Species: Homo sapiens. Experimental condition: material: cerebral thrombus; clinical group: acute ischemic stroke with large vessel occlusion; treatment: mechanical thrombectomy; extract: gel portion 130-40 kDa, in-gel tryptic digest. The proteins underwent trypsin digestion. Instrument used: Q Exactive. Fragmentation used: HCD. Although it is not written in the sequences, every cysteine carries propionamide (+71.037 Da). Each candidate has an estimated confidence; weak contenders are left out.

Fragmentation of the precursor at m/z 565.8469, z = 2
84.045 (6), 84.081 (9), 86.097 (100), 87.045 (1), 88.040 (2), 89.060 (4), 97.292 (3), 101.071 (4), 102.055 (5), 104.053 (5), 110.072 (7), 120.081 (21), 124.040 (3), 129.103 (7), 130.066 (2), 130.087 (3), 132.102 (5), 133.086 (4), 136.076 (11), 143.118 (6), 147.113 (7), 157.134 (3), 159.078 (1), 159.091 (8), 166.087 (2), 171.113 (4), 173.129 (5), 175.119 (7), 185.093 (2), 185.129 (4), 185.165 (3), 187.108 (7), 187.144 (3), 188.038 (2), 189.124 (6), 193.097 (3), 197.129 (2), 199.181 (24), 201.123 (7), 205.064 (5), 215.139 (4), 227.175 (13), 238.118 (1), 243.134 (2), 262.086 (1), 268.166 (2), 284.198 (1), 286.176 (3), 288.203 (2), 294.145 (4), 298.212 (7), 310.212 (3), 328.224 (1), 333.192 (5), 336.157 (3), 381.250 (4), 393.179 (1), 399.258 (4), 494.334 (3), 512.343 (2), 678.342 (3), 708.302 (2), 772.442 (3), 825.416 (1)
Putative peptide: LIALTLLGM[Oxidation]GL
How sure: 90%
Precursor error: +1.0 ppm
Share of listed intensity explained: 54%
Cleavages seen: 7 of 10
Organism: Homo sapiens
Order not shown by the fragments: L4-T5
Assignments: 86.10 L/I immonium; 199.18 a2+; 227.18 b2+; 298.21 b3+; 189.12 y2+; 132.10 y1+; 205.06 int. GM[Oxidation]; 104.05 M immonium; 215.14 int. LT; 185.13 int. IA; 171.11 y2-H2O+; 399.26 int. IALT; 157.13 int. IA-CO; 286.18 int. ALT; 494.33 b5-H2O+; 336.16 y3+; 187.14 int. LT-CO; 310.21 int. LTL-H2O; 197.13 int. LT-H2O; 268.17 int. ALT-H2O; 512.34 b5+; 262.09 int. GM[Oxidation]G; 328.22 int. LTL; 393.18 y4+; 284.20 int. LLG